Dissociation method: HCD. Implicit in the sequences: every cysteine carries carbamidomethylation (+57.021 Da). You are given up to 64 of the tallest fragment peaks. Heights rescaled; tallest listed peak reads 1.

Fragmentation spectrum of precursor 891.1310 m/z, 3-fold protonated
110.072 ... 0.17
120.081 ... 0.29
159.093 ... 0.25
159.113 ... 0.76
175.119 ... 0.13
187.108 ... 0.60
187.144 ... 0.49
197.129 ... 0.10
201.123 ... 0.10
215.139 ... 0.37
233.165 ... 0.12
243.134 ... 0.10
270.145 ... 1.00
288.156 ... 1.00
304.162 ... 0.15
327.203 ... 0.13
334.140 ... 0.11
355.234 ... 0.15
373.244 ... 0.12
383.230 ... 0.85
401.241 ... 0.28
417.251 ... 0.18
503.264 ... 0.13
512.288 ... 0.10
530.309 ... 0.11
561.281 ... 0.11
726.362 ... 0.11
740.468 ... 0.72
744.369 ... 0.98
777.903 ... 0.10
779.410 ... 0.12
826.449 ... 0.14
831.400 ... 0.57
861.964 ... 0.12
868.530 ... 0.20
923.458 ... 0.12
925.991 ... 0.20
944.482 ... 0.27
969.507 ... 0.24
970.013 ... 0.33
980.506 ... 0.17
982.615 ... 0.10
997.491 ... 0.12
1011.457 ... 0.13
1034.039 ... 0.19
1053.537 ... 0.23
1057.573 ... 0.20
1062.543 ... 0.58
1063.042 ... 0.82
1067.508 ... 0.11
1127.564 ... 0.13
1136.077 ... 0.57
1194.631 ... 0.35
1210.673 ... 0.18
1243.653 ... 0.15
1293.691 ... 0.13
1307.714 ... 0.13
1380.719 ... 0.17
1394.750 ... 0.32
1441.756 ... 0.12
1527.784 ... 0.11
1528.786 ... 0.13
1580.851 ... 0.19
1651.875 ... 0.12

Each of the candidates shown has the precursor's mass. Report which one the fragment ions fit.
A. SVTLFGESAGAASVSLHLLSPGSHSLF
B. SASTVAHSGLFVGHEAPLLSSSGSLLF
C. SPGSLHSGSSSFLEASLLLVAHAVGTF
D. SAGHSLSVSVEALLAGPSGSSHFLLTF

Choice A, SVTLFGESAGAASVSLHLLSPGSHSLF. Matched b and y fragment ions: 20 for A, 0 for B, 0 for C and 0 for D.

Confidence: 99%
Identified fragments:
  503.264 y4
  744.369 y7
  831.400 y8
  944.482 y9
  1057.573 y10
  1194.631 y11
  1307.714 y12
  1394.750 y13
  1580.851 y15
  1651.875 y16
  826.449 y16^2+
  861.964 y17^2+
  925.991 y19^2+
  969.507 y20^2+
  1034.039 y21^2+
  1062.543 y22^2+
  1136.077 y23^2+
  187.108 b2
  288.156 b3
  401.241 b4
  726.362 y7-H2O
  1053.537 y22-H2O^2+
  270.145 b3-H2O
  383.230 b4-H2O
  159.113 a2
  373.244 a4
  187.144 int TL-CO
  197.129 int TL-H2O
  201.123 int VT
  215.139 int TL
  334.140 int FGE
  110.072 immonium H
  120.081 immonium F
  970.013 y20^2+ 13C
  1063.042 y22^2+ 13C